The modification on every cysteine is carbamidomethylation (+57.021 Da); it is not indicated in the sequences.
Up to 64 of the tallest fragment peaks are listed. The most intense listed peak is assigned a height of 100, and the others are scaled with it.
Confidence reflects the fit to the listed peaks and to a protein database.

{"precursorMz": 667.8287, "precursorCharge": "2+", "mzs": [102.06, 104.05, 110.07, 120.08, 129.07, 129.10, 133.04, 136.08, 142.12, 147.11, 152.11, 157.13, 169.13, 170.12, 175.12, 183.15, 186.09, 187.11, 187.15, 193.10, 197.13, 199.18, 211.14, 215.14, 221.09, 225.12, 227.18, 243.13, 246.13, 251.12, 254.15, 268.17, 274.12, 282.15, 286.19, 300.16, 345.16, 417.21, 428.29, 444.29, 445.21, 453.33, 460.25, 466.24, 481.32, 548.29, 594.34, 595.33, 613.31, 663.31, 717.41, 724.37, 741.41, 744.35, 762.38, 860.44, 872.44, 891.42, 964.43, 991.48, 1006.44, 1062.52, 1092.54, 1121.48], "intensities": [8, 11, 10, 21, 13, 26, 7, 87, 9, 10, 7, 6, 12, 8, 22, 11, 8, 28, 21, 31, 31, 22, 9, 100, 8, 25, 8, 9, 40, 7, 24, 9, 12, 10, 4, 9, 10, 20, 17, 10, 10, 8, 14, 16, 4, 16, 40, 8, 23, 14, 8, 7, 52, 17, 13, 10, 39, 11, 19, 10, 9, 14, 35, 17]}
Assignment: EIGYMFGAYRK (high, 99%)
Modified residues: none
Chemical formula: C62H91N15O16S
Precursor mass error: -4.5 ppm
Share of listed intensity explained: 48%
Backbone bonds with an ion: 6 of 10
Neutral mass: 1333.643 Da
Peak annotations: 102.06 is a1; 104.05 is imm(M); 120.08 is imm(F); 129.07 is internal-GA; 129.10 is y1-H2O; 136.08 is imm(Y); 147.11 is y1; 193.10 is internal-GY-CO; 215.14 is a2; 221.09 is internal-GY; 225.12 is b2-H2O; 243.13 is b2; 282.15 is b3-H2O; 286.19 is y2-NH3; 300.16 is b3; 445.21 is b4-H2O; 594.34 is y5; 724.37 is y6-NH3; 741.41 is y6; 872.44 is y7; 1092.54 is y9

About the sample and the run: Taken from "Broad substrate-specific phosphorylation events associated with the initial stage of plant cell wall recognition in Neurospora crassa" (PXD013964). Organism(s): Neurospora crassa. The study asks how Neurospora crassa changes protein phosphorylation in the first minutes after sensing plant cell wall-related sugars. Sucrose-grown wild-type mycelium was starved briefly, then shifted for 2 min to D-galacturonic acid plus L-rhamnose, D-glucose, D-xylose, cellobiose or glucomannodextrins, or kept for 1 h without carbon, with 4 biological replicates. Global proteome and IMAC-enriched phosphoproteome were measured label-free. Sample details: strain: FGSC 2489; genotype: wild type; medium: Vogel's salts, pre-grown on 2% sucrose; treatment: D-galacturonic acid + L-rhamnose; dose: 1 mM each; time: 2 minute. Proteins were proteolysed with trypsin. Which instrument? Q Exactive.